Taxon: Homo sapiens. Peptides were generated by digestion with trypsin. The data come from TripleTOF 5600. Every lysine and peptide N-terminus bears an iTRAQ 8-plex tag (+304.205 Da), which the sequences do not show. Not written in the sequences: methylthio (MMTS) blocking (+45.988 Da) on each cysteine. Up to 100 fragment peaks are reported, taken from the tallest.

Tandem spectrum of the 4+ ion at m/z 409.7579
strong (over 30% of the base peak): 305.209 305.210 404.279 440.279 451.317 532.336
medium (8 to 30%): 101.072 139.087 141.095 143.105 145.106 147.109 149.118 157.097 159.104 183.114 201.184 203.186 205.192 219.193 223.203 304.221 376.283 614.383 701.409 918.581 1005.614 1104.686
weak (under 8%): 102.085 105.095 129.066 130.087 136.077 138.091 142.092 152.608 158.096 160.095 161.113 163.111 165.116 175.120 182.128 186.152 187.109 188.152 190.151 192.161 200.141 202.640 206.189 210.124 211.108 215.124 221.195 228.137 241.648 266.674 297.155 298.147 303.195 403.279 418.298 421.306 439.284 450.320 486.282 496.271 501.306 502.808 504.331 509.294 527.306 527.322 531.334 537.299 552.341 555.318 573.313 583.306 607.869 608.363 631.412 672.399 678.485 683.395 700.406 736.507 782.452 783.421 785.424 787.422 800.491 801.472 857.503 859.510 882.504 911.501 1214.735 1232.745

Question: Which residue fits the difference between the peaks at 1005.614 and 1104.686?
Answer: For a gap of 99.072, the match is valine (V), with residue mass 99.068.

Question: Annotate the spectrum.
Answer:
451.32,y1
439.28,y5²⁺
1005.61,y6
1104.69,y7
1232.75,y8
404.28,b1
532.34,b2
1214.74,y8-H2O
607.87,y8-H2O²⁺
608.36,y8-NH3²⁺
614.38,b3-NH3
376.28,a1
101.07,immonium Q
305.21,tag ion

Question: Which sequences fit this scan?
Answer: VQVQDVVLK [probable]

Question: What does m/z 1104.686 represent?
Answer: m/z 1104.686, ion y7, the last 7 residues (VQDVVLK), charge 1+.

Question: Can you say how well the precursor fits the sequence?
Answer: By calculation the m/z is 409.7618, which means an error of -9.5 ppm.